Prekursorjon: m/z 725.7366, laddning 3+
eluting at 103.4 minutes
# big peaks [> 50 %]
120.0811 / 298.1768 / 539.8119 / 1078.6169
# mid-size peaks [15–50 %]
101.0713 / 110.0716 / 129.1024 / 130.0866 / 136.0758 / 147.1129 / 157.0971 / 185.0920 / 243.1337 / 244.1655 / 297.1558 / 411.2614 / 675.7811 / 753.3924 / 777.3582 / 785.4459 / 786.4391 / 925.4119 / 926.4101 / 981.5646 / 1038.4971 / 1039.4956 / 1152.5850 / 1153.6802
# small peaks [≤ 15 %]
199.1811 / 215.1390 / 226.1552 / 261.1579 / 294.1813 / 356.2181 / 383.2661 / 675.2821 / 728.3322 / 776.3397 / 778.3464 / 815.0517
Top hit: ELIITAGGENVPPVPIEEAVK
Confidence in the match: 90%
Alternatives: none found
Modified residues: none; Monoisotopic mass: 2174.1835 Da; Precursor error: +2.1 ppm; Source protein: Long-chain-fatty-acid--CoA ligase ACSBG1 (Acsbg1, Q99PU5); Location: 565-585; Residues whose order the peaks leave open: E1-L2, I4-V11, P13-V14, P15-V20
Interpreted peaks: 129.1024 = y1-H2O, 130.0866 = y1-NH3, 147.1129 = y1, 215.1390 = a2, 243.1337 = b2, 294.1813 = int. VPP, 356.2181 = b3, 539.8119 = y10++, 785.4459 = y7, 981.5646 = y9, 1078.6169 = y10

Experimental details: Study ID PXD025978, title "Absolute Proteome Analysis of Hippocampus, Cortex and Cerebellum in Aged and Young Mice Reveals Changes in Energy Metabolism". Source species: Mus musculus. Sample details: strain: C57BL/10J; extract: SDS lysate, MED FASP LysC and trypsin digest. enzyme=trypsin. Fragmentation: HCD; instrument: Q Exactive HF.